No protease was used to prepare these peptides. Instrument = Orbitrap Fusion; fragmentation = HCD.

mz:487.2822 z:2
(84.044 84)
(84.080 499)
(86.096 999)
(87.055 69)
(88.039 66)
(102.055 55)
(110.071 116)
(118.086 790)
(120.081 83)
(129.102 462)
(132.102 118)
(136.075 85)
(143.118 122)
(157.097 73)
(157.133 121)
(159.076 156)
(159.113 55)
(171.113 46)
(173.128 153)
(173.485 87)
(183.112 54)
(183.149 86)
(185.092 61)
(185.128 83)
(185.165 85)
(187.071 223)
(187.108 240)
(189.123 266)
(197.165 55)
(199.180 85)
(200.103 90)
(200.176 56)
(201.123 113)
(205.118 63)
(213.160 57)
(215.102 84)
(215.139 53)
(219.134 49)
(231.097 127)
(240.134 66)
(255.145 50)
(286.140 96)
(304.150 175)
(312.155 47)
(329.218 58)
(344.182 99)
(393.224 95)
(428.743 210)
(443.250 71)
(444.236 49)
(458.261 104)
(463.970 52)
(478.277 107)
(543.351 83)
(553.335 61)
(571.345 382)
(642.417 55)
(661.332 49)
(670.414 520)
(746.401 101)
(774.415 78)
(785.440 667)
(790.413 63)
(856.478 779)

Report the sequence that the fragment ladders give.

Charge 2+ and m/z 487.2822 put the neutral mass of the precursor at 972.550 Da.

Starting from water plus a proton (19.018), the y series reads from the C-terminus:
y1 118.086: +99.068 = V
y2 189.123: +71.037 = A
y3 304.150: +115.027 = D
Beyond the last y ion, up to the whole peptide (MH+): 669.41 = an unresolved gap

For the b series, read from the N-terminus and start from a proton (1.007):
b ion 329.218: +328.211 = an unresolved gap
b ion 458.261: +129.043 = E
b ion 571.345: +113.084 = L/I
b ion 670.414: +99.069 = V
b ion 785.440: +115.026 = D
b ion 856.478: +71.038 = A
Gap from the last b ion to MH+ - H2O: 99.07 = V

That gives [gap 328.211]ELVDAV; these steps do not settle the rest. Mass does not tell L from I, so L stands for either.

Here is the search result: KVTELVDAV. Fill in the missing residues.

KVT accounts for the 328.211 gap (calc. 328.211).
Its calculated mass is 972.549 Da, and the precursor gives 972.550.

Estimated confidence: high, 99%
Fragment assignments: 84.044 -> immonium E-H2O, 84.080 -> immonium K-NH3, 86.096 -> immonium L/I, 88.039 -> immonium D, 102.055 -> immonium E, 118.086 -> y1, 159.076 -> internal DA-CO, 171.113 -> y2-H2O, 173.128 -> internal VT-CO, 183.112 -> internal VT-H2O, 185.165 -> internal LV-CO, 187.071 -> internal DA, 187.108 -> internal VD-CO, 189.123 -> y2, 200.176 -> a2, 201.123 -> internal VT, 213.160 -> internal LV, 215.102 -> internal VD, 231.097 -> internal TE, 286.140 -> y3-H2O, 304.150 -> y3, 329.218 -> b3, 344.182 -> internal TEL, 393.224 -> b7²⁺, 428.743 -> b8²⁺, 443.250 -> internal VTEL, 458.261 -> b4, 478.277 -> p-H2O²⁺, 543.351 -> a5, 553.335 -> b5-H2O, 571.345 -> b5, 642.417 -> a6, 670.414 -> b6, 785.440 -> b7, 856.478 -> b8